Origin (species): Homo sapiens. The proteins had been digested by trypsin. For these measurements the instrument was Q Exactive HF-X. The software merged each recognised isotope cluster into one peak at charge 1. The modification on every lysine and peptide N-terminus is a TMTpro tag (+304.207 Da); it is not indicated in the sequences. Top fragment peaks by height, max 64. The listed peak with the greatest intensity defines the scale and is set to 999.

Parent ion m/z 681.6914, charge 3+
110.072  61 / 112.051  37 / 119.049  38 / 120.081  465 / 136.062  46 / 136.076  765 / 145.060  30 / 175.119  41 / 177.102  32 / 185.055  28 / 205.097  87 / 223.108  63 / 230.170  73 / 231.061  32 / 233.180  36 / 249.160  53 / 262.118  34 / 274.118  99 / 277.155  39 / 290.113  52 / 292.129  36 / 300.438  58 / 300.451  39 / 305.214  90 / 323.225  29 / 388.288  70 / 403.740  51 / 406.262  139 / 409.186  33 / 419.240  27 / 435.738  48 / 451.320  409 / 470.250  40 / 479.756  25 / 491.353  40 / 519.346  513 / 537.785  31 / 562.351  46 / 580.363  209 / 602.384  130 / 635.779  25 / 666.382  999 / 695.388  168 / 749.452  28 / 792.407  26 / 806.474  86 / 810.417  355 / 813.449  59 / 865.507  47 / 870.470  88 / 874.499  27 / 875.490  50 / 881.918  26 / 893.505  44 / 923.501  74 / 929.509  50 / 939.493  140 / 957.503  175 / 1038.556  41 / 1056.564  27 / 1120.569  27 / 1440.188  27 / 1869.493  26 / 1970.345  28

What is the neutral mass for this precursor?
2042.052 Da = 3 × (m/z − 1.00728).

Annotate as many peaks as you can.
m/z 451.320: y1 +K
m/z 580.363: y2 +E
m/z 695.388: y3 +D
m/z 810.417: y4 +D
m/z 923.501: y5 +L
m/z 406.262: b1 +T
m/z 519.346: b2 +L
m/z 666.382: b3 +M(ox)
m/z 813.449: b4 +F
m/z 870.470: b5 +G
m/z 957.503: b6 +S
m/z 1120.569: b7 +Y
m/z 562.351: y2-H2O
m/z 792.407: y4-H2O
m/z 602.384: b3-CH4SO
m/z 749.452: b4-CH4SO
m/z 806.474: b5-CH4SO
m/z 893.505: b6-CH4SO
m/z 939.493: b6-H2O
m/z 1056.564: b7-CH4SO
m/z 491.353: a2
m/z 929.509: a6
m/z 145.060: int(GS)
m/z 177.102: int(FG-CO)
m/z 205.097: int(FG)
m/z 231.061: int(DD)
m/z 249.160: int(YL-CO)
m/z 274.118: int(FGS-H2O)
m/z 277.155: int(YL)
m/z 292.129: int(FGS)
m/z 120.081: imm(F)
m/z 136.076: imm(Y)
m/z 305.214: intact tag

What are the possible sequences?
{"TLM(ox)FGSYLDDEK": "99%"}

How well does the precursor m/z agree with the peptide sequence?
Theoretical m/z = 681.6915, thus error = -0.2 ppm.

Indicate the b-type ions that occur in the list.
b1, b2, b3, b4, b5, b6 and b7.

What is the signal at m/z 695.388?
m/z 695.388 corresponds to y3, i.e. the last 3 residues (DEK), charge 1+.

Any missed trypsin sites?
None present.